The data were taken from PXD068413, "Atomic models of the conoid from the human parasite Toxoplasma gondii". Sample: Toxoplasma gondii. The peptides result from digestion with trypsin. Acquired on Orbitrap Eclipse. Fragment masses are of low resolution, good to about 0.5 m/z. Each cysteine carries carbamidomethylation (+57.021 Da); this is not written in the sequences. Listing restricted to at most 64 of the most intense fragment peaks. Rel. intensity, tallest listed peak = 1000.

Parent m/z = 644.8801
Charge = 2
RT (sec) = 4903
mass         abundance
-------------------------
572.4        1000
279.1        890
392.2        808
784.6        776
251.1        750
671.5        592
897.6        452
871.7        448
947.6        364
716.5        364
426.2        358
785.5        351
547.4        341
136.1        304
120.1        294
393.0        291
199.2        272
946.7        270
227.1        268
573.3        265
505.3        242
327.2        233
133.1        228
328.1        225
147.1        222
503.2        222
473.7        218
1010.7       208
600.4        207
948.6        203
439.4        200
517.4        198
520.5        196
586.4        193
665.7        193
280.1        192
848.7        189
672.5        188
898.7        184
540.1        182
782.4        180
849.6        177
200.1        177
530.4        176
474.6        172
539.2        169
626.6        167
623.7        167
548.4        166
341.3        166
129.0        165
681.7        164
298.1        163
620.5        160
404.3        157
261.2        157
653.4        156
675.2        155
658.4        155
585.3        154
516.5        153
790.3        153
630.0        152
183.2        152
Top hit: DYLLLVPASAVK
Match confidence: 0.99
Modifications: none
Molecular formula: C61H101N13O17
Calculated mass: 1287.7438 Da
Precursor mass error: +1.4 ppm
Protein: Phosphatidate cytidylyltransferase, mitochondrial (TGME49_314690, A0A125YRF4)
Protein positions: 87-98
Neutral mass: 1287.746 Da
Matched peaks: immonium Y 136.1, y1 147.1, a2 251.1, b2-H2O 261.2, b2 279.1, b3 392.2, b3 isotope 393.0, y4 404.3, b4 505.3, y6 572.4, y6 isotope 573.3, b5-H2O 600.4, y7-H2O 653.4, y7 671.5, y7 isotope 672.5, y8 784.6, y8 isotope 785.5, y9 897.6, y9 isotope 898.7, y10 1010.7